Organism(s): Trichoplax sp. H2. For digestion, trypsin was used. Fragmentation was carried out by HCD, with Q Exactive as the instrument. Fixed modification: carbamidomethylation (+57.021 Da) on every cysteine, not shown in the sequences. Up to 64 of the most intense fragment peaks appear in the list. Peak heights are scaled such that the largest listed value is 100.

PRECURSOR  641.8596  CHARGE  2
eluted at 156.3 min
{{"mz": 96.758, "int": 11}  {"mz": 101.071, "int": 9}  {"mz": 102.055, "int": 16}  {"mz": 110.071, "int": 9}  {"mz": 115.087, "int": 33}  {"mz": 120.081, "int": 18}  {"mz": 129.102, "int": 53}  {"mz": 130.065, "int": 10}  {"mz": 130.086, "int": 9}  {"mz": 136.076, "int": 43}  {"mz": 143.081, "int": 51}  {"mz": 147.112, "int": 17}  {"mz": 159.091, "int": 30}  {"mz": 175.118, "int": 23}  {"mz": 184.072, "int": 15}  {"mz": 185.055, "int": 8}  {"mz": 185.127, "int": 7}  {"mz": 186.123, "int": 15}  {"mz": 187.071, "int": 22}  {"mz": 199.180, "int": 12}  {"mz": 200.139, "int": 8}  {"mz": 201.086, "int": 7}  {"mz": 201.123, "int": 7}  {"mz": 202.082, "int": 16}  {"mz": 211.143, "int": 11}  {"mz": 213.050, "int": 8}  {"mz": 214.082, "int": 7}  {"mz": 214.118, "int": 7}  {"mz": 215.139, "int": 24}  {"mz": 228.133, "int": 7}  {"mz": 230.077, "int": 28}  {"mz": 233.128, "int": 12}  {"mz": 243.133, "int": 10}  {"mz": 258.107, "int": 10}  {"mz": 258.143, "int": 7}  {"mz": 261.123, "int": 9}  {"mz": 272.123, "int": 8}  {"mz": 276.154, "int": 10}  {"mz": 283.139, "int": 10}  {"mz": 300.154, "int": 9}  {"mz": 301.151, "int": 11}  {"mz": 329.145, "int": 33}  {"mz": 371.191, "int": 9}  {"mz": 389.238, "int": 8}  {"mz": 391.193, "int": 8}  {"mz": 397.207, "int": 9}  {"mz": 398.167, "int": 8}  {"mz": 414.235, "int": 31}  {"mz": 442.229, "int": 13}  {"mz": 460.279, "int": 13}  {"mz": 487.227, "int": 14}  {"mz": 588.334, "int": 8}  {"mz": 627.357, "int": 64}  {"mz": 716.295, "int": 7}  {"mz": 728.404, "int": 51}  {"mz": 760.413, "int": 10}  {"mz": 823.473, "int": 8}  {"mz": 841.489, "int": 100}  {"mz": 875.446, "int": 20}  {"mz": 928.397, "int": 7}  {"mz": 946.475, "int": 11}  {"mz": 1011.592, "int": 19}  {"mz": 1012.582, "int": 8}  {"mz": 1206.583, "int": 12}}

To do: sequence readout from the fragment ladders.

The precursor m/z of 641.8596 at charge 2+ translates to a neutral mass of 1281.705 Da.

With water plus a proton (19.018) as the starting point, the y ladder from the C-terminus reads:
y1 175.118: +156.100 = R
y(n) 627.357: +452.239 = a gap of unknown composition
y(n) 728.404: +101.047 = T
y(n) 841.489: +113.085 = L/I
y(n) 1011.592: +170.103 = possibly A + V, or G + L/I
Subtract the last y ion from the whole peptide (MH+): 271.12 = possibly D + R

Take a proton (1.007) as the start and read the b series from the N-terminus:
b2 143.081: +142.074 = a gap consistent with A + A
b3 272.123: +129.042 = E
b4 329.145: +57.022 = G
b5 442.229: +113.084 = L/I

These steps get as far as {142.074}EGLLT{452.239}R, leaving the gaps open. L = Leu or Ile.

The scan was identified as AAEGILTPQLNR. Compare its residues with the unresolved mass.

AA weighs 142.074, for the gap of 142.074.
PQLN weighs 452.238, for the gap of 452.239.
Calculated mass 1281.704 Da; observed 1281.705 Da.

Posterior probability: 0.99
Peak labels:
y1 175.118
y5 627.357
y6 728.404
y7 841.489
y9 1011.592
b2 143.081
b3 272.123
b4 329.145
b5 442.229
y7-H2O 823.473
a2 115.087
a4 301.151
a5 414.235
internal-AEG 258.107
internal-EGI 300.154
internal-AEGI 371.191
Q immonium 101.071
E immonium 102.055
Apparently also in the isolation window: NDDGKWPYADTAQAIEK (3+, m/z 641.30): y1 147.112, b2 230.077, y2 276.154, y3 389.238, y4 460.279, y5 588.334, b6 716.295, y8 875.446